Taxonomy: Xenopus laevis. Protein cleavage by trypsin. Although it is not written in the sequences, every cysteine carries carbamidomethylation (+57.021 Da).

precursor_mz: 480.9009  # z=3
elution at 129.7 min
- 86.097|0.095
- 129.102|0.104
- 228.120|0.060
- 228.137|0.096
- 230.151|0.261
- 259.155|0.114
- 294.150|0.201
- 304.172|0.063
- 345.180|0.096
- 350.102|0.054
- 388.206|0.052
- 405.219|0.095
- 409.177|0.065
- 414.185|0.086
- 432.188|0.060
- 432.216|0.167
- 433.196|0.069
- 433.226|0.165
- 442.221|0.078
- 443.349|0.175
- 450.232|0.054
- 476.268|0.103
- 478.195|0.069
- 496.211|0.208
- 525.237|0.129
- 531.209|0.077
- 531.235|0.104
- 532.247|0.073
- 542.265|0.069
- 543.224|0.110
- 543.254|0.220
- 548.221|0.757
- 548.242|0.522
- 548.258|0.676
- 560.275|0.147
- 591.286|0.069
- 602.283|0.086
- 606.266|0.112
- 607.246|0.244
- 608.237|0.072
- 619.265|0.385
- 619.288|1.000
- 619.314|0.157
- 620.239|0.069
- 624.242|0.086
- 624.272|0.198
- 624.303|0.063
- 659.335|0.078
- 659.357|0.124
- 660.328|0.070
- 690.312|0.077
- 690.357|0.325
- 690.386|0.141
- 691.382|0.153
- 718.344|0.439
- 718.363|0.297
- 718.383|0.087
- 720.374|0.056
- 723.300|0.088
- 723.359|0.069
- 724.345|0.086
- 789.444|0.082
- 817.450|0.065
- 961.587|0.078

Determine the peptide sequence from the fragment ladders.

Precursor at m/z 480.9009 and 3+, hence neutral mass 1439.681 Da.

For the y series, read from the C-terminus and start from water plus a proton (19.018):
y2 294.150: +275.132 = a gap, perhaps F + Q, or K + M(+15.99)
y3 409.177: +115.027 = D
y4 496.211: +87.034 = S
y5 624.272: +128.061 = Q
y6 723.359: +99.087 = V
The whole peptide (MH+) lies 717.33 above the last y ion, matching a gap of unknown composition

The b-ion series, read from the N-terminus, with a start of 1.007 (one proton):
b2 304.172: +303.165 = a gap, perhaps F + R
b3 433.226: +129.054 = E
b4 548.242: +115.016 = D
b5 619.288: +71.046 = A
b6 718.344: +99.056 = V

Putting the steps together: <gap 303.165>EDAVVQSD<gap 275.132>. This is not a full sequence.

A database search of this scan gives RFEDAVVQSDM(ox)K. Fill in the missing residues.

RF accounts for the 303.165 gap (calc. 303.170).
M(ox)K accounts for the 275.132 gap (calc. 275.130).
Peptide mass: 1439.671 Da (calculated).

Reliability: very strong
Explained peaks:
- 129.102: y1-H2O
- 230.151: y2-CH4SO
- 294.150: y2
- 304.172: b2
- 345.180: y3-CH4SO
- 350.102: internal SDM(ox)
- 405.219: a3
- 409.177: y3
- 432.216: y4-CH4SO
- 433.226: b3
- 478.195: y4-H2O
- 496.211: y4
- 531.209: b4-NH3
- 548.242: b4
- 560.275: y10-H2O²⁺
- 591.286: a5
- 602.283: b5-NH3
- 606.266: y5-H2O
- 607.246: y5-NH3
- 619.288: b5
- 624.272: y5
- 659.335: y6-CH4SO
- 690.357: a6
- 718.344: b6
- 723.359: y6
- 817.450: b7